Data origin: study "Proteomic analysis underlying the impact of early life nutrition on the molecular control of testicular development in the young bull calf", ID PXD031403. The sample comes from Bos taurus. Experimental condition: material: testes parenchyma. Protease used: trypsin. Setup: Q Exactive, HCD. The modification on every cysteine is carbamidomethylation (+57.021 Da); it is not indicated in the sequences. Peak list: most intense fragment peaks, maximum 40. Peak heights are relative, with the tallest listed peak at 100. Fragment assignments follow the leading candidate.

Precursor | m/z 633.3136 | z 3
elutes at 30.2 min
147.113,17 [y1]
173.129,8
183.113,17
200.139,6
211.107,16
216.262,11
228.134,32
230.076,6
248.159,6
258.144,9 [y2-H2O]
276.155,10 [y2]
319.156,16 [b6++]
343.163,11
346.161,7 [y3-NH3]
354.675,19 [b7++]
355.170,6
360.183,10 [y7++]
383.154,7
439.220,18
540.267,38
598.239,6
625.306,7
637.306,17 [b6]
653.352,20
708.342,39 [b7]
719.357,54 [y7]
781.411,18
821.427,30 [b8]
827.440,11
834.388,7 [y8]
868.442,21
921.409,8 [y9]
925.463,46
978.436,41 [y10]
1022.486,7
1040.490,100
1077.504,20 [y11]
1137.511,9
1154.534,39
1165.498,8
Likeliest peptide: GHVTNQALVGSDPTGTSEK
Conf.: firm, 99%
Mods: none | Chemical formula: C78H128N24O31 | Calculated mass: 1896.9177 Da | Error: +0.7 ppm | Intensity explained: 39% | Species: Bos taurus | Residues the ladder does not order: G1-Q6, P13-S17
Likely also present: LNDGSQITYEK, 2+, precursor 634.31. Ions: 228.134 [b2], 343.163 [b3], 439.220 [y3], 540.267 [y4], 653.352 [y5], 781.411 [y6], 868.442 [y7], 925.463 [y8], 1040.490 [y9], 1154.534 [y10]